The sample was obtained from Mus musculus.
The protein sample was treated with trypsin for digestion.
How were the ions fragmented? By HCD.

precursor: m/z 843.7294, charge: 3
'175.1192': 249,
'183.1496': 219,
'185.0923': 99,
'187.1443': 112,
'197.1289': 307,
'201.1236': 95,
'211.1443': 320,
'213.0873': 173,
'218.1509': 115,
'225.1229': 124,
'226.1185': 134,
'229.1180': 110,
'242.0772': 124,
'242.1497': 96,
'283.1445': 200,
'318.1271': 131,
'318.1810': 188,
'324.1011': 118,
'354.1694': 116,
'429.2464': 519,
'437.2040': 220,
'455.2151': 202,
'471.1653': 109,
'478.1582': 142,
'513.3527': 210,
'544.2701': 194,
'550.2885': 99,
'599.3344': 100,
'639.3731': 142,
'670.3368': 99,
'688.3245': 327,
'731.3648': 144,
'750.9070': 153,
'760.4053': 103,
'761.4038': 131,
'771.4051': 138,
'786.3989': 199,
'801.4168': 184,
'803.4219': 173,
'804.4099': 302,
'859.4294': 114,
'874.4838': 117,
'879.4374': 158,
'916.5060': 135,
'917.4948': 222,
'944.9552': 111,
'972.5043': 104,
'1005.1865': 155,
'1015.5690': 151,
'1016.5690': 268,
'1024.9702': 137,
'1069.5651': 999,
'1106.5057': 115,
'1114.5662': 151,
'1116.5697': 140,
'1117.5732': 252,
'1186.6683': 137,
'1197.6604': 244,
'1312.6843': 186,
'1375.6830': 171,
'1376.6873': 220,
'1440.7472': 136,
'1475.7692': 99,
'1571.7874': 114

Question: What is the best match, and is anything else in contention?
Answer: GLFYC[Carbamidomethyl]MWMQDKPLQQEELGR, probability 0.99

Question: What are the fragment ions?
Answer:
mz,ion
175.12,y1
318.18,b3
478.16,int C[Carbamidomethyl]MW
599.33,y10++
731.36,y6
786.40,y13++
859.43,y7
879.44,y14++
944.96,y15++
972.50,y8
1024.97,y16++
1069.57,y9
1106.51,y17++
1197.66,y10
1312.68,y11
1440.75,y12
1571.79,y13

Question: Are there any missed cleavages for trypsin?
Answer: Missed sites: 0.

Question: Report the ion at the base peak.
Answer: The signal at m/z 1069.5651 corresponds to y9, namely the last 9 residues (PLQQEELGR), charge 1+.